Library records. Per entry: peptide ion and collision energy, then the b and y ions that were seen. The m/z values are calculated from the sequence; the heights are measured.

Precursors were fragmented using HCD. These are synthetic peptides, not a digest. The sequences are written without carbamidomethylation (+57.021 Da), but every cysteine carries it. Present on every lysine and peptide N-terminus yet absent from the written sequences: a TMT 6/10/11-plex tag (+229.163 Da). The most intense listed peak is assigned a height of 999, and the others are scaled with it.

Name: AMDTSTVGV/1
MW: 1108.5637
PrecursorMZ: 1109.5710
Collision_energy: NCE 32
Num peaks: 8
301.207 310 b1
432.248 210 b2
547.275 999 b3
648.322 350 b4
735.354 420 b5
836.402 689 b6
935.471 370 b7
992.492 240 b8

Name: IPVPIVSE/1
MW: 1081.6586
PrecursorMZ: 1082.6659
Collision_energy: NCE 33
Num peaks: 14
148.060 10 y1
235.092 30 y2
334.161 90 y3
343.254 999 b1
440.307 220 b2
447.245 10 y4
539.375 899 b3
544.298 599 y5
636.428 30 b4
643.366 30 y6
740.419 210 y7
749.512 220 b5
848.581 150 b6
935.613 50 b7

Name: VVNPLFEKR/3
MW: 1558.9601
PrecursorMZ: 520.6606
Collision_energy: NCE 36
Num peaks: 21
175.119 220 y1
266.692 310 y2^2+
329.239 190 b1
404.748 30 y4^2+
428.307 200 b2
509.816 160 y6^2+
532.377 70 y2
542.350 999 b3
566.837 110 y7^2+
616.372 330 y8^2+
639.403 40 b4
661.419 40 y3
693.431 210 b8^2+
752.487 140 b5
808.488 130 y4
899.555 60 b6
921.572 20 y5
1018.625 200 y6
1028.598 110 b7
1132.668 80 y7
1231.736 70 y8

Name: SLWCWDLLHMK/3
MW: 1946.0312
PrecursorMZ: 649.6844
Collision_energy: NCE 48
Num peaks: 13
317.202 649 b1
322.691 250 y3^2+
376.276 949 y1
430.286 959 b2
507.316 999 y2
616.366 430 b3
644.375 270 y3
757.459 50 y4
776.396 280 b4
870.543 10 y5
962.476 20 b5
1077.503 320 b6
1190.587 20 b7

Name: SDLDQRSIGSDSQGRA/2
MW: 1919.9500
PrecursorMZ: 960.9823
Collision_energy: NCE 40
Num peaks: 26
246.156 30 y2
303.178 90 y3
317.202 100 b1
431.236 40 y4
432.229 559 b2
518.268 999 y5
545.313 130 b3
567.286 20 y11^2+
601.322 20 b9^2+
631.316 669 y12^2+
633.295 50 y6
660.340 709 b4
702.352 180 b11^2+
720.327 20 y7
745.371 250 y14^2+
745.868 140 b12^2+
777.349 150 y8
788.399 90 b5
809.897 20 b13^2+
838.408 30 b14^2+
890.433 100 y9
916.458 100 b15^2+
944.500 60 b6
977.465 200 y10
1261.624 40 y12
1403.696 140 b11

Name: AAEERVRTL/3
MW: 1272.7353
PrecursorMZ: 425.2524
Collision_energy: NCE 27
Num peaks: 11
132.102 20 y1
233.150 20 y2
301.207 20 b1
322.714 80 y5^2+
372.244 70 b2
387.235 999 y6^2+
389.251 20 y3
393.719 40 b5^2+
488.319 50 y4
501.287 430 b3
630.330 30 b4

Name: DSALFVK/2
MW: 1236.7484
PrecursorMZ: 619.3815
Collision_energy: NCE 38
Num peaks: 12
345.197 719 b1
376.276 999 y1
432.229 330 b2
475.344 420 y2
503.266 609 b3
616.350 569 b4
622.413 380 y3
735.497 130 y4
763.419 440 b5
806.534 90 y5
862.487 210 b6
893.566 190 y6